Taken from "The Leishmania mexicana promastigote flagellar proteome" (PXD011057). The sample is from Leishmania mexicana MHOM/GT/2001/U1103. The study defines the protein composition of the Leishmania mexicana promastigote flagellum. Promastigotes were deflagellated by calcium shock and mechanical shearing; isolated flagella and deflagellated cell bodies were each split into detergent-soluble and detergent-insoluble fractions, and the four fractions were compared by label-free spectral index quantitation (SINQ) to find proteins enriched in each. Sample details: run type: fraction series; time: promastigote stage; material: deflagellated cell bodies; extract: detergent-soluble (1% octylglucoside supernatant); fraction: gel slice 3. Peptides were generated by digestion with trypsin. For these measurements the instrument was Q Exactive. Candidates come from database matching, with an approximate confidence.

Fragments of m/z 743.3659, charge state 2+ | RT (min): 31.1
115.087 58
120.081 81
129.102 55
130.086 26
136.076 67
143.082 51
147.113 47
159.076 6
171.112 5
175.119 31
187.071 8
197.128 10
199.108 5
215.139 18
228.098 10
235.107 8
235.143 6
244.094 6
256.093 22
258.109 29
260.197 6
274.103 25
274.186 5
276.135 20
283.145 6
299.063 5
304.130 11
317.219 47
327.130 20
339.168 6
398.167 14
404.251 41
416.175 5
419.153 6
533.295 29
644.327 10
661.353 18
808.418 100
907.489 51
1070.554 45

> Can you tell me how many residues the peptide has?
Residues: 14.

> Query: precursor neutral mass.
1484.717 Da, where the mass equals 2 times (m/z − 1.00728).

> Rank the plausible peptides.
AADGTYVFQESGIK, confident, 99%

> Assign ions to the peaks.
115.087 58 a2
120.081 81 imm F
129.102 55 y1-H2O
130.086 26 y1-NH3
136.076 67 imm Y
143.082 51 b2
147.113 47 y1
159.076 6 internal GT
171.112 5 internal GI
175.119 31 n/a
187.071 8 internal AD
197.128 10 n/a
199.108 5 n/a
215.139 18 n/a
228.098 10 n/a
235.107 8 n/a
235.143 6 n/a
244.094 6 internal ADG
256.093 22 internal DGT-H2O
258.109 29 b3
260.197 6 y2
274.103 25 internal DGT
274.186 5 n/a
276.135 20 internal FQ
283.145 6 n/a
299.063 5 n/a
304.130 11 n/a
317.219 47 y3
327.130 20 n/a
339.168 6 n/a
398.167 14 b5-H2O
404.251 41 y4
416.175 5 b5
419.153 6 n/a
533.295 29 y5
644.327 10 y6-NH3
661.353 18 y6
808.418 100 y7
907.489 51 y8
1070.554 45 y9

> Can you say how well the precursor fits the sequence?
Since the calculated m/z is 743.3646, the error works out to +1.7 ppm.